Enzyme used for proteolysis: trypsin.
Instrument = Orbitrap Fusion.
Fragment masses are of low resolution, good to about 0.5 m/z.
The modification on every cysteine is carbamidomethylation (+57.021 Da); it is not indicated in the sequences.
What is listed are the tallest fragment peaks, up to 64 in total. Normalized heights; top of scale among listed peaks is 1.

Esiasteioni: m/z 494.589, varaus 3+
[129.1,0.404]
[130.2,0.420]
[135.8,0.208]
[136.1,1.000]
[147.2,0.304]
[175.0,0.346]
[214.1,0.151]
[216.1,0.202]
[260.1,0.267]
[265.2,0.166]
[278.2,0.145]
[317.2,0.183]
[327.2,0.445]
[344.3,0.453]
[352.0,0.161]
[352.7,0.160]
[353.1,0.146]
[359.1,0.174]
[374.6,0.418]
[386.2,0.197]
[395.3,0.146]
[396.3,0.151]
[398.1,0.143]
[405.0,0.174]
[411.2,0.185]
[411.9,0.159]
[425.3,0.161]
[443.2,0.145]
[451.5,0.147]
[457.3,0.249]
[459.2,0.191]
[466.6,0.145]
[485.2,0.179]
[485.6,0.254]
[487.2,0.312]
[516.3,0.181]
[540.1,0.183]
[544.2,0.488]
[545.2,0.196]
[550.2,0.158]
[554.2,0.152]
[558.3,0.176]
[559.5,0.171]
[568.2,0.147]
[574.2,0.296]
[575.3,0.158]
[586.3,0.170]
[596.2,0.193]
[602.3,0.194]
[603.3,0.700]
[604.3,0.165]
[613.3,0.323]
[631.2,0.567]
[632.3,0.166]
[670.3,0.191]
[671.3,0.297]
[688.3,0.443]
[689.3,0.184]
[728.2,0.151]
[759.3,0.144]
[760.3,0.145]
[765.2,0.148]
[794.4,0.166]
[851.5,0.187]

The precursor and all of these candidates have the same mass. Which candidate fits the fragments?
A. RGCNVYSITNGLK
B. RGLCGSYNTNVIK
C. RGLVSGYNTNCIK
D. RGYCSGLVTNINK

Chosen: B (RGLCGSYNTNVIK). b and y ions matched in the spectrum: 7 for A, 15 for B, 6 for C and 7 for D.

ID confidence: 0.99
Identified fragments: 147.2 -> y1, 260.1 -> y2, 359.1 -> y3, 574.2 -> y5, 688.3 -> y6, 851.5 -> y7, 214.1 -> b2, 327.2 -> b3, 487.2 -> b4, 544.2 -> b5, 631.2 -> b6, 794.4 -> b7, 398.1 -> b7(2+), 129.1 -> a1, 459.2 -> a4, 136.1 -> immonium Y, 545.2 -> b5 iso1, 632.3 -> b6 iso1, 689.3 -> y6 iso1